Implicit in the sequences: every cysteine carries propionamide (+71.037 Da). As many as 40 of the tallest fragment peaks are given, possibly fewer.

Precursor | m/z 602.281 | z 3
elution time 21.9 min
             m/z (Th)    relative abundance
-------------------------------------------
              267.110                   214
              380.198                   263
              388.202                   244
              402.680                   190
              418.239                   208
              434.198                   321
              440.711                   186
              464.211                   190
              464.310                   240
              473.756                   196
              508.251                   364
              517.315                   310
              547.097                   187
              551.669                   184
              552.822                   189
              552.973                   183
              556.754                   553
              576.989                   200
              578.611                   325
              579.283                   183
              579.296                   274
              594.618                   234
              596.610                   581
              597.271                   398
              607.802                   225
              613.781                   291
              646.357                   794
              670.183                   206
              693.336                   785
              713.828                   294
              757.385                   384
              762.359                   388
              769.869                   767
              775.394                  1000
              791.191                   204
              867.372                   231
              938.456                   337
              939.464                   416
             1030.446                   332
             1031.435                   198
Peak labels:
mz,ion
267.110,b2
380.198,b3
388.202,y6++
418.239,y3
434.198,b7++
508.251,b4
517.315,y4
556.754,y8++
579.283,b5
596.610,p-NH3+++
613.781,y9++
646.357,y5
693.336,b6
757.385,y6-H2O
769.869,y12++
775.394,y6
867.372,b7
938.456,y7
1030.446,b8
Interpretation: HELQANCYEEVKDR
Assignment confidence: confident
Lower-ranked matches: none found
Modifications: only the fixed ones
Elemental formula: C75H117N23O27S
Monoisotopic mass: 1803.8210 Da
Backbone bonds with an ion: 10 of 13
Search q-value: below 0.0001
Protein match: Cofilin-1 (CFL1, P23528)
Location: 133-146
Observed mass: 1803.821 Da

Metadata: Derived from Homo sapiens. Conditions of this sample: material: cerebral cortex; clinical group: Alzheimer disease; extract: sarkosyl-insoluble fraction. Peptides were generated by digestion with trypsin. For these measurements the instrument was timsTOF Pro.